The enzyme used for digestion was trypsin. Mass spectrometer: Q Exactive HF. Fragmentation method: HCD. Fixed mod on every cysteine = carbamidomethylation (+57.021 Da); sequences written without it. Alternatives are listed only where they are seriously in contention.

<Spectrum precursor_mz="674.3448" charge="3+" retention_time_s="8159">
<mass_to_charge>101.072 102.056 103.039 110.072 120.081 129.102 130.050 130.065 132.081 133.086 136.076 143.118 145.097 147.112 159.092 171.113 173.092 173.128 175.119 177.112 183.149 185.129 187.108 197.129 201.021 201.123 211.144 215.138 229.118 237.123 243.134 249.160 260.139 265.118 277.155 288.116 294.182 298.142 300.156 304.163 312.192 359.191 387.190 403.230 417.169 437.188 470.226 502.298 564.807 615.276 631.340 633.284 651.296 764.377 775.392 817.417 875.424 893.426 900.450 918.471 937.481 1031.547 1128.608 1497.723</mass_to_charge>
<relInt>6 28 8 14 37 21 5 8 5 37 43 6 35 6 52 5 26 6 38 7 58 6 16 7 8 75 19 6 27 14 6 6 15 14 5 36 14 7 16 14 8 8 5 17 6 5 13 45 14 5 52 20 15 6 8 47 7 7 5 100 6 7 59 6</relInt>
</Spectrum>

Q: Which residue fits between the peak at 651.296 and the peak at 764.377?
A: With a residue mass of 113.084, leucine or isoleucine (L/I) matches the gap of 113.081.

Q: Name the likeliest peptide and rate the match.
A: TADVTYIEPITWEVVER
Match confidence: 99%

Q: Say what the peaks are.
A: 102.06 [imm(E)], 136.08 [imm(Y)], 145.10 [a2], 159.09 [imm(W)], 173.09 [b2], 173.13 [int. VT-CO], 175.12 [y1], 183.15 [int. PI-CO], 197.13 [int. IT-H2O], 201.12 [int. VT], 211.14 [int. PI], 215.14 [int. IT], 229.12 [int. EV], 237.12 [int. TY-CO], 243.13 [int. IE], 249.16 [int. YI-CO], 265.12 [int. TY], 277.16 [int. YI], 288.12 [b3], 294.18 [int. PIT-H2O], 304.16 [y2], 312.19 [int. PIT], 359.19 [a4], 387.19 [b4], 403.23 [y3], 470.23 [b5-H2O], 502.30 [y4], 564.81 [y9++], 631.34 [y5], 633.28 [b6-H2O], 651.30 [b6], 764.38 [b7], 817.42 [y6], 875.42 [b8-H2O], 893.43 [b8], 900.45 [y7-H2O], 918.47 [y7], 1031.55 [y8], 1128.61 [y9]